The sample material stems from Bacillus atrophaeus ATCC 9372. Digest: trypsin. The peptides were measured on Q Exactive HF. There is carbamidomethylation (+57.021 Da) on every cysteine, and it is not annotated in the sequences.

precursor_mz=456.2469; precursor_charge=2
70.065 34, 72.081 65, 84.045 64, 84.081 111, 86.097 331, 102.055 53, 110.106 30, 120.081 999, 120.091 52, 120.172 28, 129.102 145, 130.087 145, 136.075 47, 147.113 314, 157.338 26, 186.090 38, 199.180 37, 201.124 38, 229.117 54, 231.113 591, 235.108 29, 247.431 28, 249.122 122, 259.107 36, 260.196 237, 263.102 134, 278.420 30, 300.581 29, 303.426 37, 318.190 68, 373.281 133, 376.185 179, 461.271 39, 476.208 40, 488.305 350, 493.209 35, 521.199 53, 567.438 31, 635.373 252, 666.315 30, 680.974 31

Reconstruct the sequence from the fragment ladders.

Precursor m/z 456.2469, charge 2+, neutral mass 910.479 Da.

From a start of water plus a proton (19.018), the y ions read from the C-terminal end:
y1 147.113: +128.095 = K
y2 260.196: +113.083 = L/I
y3 373.281: +113.085 = L/I
y4 488.305: +115.024 = D
y5 635.373: +147.068 = F
From the last y ion to the whole peptide (MH+): 276.11 = possibly E + F

From these steps alone: [gap 276.11]FDLLK. Any L could be I.

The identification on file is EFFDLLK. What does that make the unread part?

EF weighs 276.111, for the gap of 276.11.
Peptide mass: 910.480 Da (calculated).

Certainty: 99%
Fragment assignments: 84.045 is immonium E-H2O, 84.081 is immonium K-NH3, 86.097 is immonium L/I, 102.055 is a1+, 120.081 is immonium F, 129.102 is y1-H2O+, 130.087 is y1-NH3+, 147.113 is y1+, 201.124 is internal-DL-CO, 229.117 is internal-DL, 235.108 is internal-FD-CO, 249.122 is a2+, 259.107 is b2-H2O+, 260.196 is y2+, 263.102 is internal-FD, 318.190 is y5++, 373.281 is y3+, 376.185 is internal-FDL, 488.305 is y4+, 521.199 is b4-H2O+, 635.373 is y5+